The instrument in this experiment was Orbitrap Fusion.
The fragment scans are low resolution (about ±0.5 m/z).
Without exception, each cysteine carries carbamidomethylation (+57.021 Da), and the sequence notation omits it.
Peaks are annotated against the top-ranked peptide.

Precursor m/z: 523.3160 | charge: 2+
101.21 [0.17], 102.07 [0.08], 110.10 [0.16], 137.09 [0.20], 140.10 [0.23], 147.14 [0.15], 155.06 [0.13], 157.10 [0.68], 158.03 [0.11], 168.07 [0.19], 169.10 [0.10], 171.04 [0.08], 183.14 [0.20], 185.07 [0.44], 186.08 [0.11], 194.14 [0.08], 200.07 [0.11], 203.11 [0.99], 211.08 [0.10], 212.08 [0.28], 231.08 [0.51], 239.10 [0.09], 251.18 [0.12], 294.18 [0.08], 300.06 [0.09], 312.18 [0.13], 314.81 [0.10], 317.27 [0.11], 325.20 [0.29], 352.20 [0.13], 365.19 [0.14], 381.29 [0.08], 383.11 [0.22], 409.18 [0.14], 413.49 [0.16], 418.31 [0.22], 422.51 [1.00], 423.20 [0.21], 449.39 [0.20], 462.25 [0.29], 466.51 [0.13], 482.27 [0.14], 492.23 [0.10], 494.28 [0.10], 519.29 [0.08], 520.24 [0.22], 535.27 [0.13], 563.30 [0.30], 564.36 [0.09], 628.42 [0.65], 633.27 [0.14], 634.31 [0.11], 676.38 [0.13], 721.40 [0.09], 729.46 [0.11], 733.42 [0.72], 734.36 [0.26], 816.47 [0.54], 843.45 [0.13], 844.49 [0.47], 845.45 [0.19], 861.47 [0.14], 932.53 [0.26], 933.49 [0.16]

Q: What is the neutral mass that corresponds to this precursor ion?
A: Multiplying (m/z − 1.00728) by 2 gives a neutral mass of 1044.617 Da.

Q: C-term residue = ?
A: K, that is, lysine.

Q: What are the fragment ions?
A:
- 110.10: Imm-H
- 137.09: y1-H2O+
- 155.06: y1+
- 157.10: a2+
- 185.07: b2+
- 194.14: y2-H2O+
- 212.08: y2+
- 325.20: y3+
- 352.20: b4-H2O+
- 462.25: y4+
- 563.30: y5+
- 564.36: y5+ isotope
- 676.38: y6+
- 721.40: b7+
- 733.42: y7+
- 734.36: y7+ isotope
- 816.47: b8-H2O+
- 843.45: y8-H2O+
- 844.49: y8-NH3+
- 845.45: y8-NH3+ isotope
- 861.47: y8+
- 932.53: y9+
- 933.49: y9+ isotope

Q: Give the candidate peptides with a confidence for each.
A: LAQGLTHLGK(+8)
Estimated probability: 99%

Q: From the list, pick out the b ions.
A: b2 and b7.

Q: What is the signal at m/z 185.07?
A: m/z: 185.07 | Ion: b2+ | Description: the first 2 residues (LA), charge 1+

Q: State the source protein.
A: 26S proteasome non-ATPase regulatory subunit 2 (PSMD2, Q13200), residues 764 to 773.

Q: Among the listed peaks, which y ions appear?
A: y1, y2, y3, y4, y5, y6, y7, y8 and y9.